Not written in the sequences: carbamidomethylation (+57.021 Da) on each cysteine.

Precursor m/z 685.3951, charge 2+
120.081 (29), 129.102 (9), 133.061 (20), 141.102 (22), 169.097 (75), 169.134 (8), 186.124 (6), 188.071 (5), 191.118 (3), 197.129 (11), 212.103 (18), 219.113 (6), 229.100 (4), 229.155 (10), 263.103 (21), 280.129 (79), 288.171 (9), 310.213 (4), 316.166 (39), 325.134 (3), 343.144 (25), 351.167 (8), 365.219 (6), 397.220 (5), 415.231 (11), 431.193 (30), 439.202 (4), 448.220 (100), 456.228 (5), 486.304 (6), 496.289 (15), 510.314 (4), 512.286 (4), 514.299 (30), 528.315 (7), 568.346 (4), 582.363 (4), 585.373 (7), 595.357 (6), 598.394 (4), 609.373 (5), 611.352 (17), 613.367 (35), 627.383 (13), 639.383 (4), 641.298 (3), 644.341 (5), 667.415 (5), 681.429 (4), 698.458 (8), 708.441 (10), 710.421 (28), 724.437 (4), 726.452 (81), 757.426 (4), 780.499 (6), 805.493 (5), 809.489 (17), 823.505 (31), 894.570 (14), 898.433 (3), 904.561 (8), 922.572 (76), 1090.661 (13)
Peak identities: 120.081 = immonium F, 133.061 = y1, 141.102 = PA-CO internal, 169.097 = PA internal, 169.134 = PV-CO internal, 186.124 = GK internal, 191.118 = AF-CO internal, 197.129 = PV internal, 212.103 = b3-H2O, 219.113 = AF internal, 263.103 = y2-NH3, 280.129 = y2, 310.213 = VLP internal, 316.166 = PAF internal, 351.167 = y3, 365.219 = PVPA internal, 397.220 = b5-H2O, 415.231 = b5, 431.193 = y4-NH3, 448.220 = y4, 486.304 = a6, 496.289 = b6-H2O, 510.314 = b11++, 512.286 = PVPAF internal, 514.299 = b6, 585.373 = a7, 595.357 = b7-H2O, 613.367 = b7, 644.341 = y6, 698.458 = a8, 708.441 = b8-H2O, 726.452 = b8, 757.426 = y7, 805.493 = b9-H2O, 823.505 = b9, 904.561 = b10-H2O, 922.572 = b10, 1090.661 = b12
First choice: AGTGKVVLPVPAFN 0.99
Modified residues: none; Elemental formula: C64H104N16O17; Monoisotopic mass: 1368.7765 Da; Mass error: -0.6 ppm; Matched intensity: 80%; Taxon: Caenorhabditis elegans; Observed mass: 1368.776 Da; Cleavage: one end was not made by the enzyme; Order not fixed by the main ion series: A1-K5

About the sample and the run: Sampled organism(s): Caenorhabditis elegans. The sample: strain: syp-4::ha(ie29); gfp::cosa-1(meIs8); genotype: HA-tagged SYP-4, GFP-tagged COSA-1; material: meiotic nuclei from germline; time: young adult (48 hours after L1); medium: peptone-enriched nematode growth medium with E. coli OP50; treatment: bait: anti-HA antibody (SYP-4::HA); extract: anti-HA immunoprecipitation, in-gel digestion. The protease here was chymotrypsin.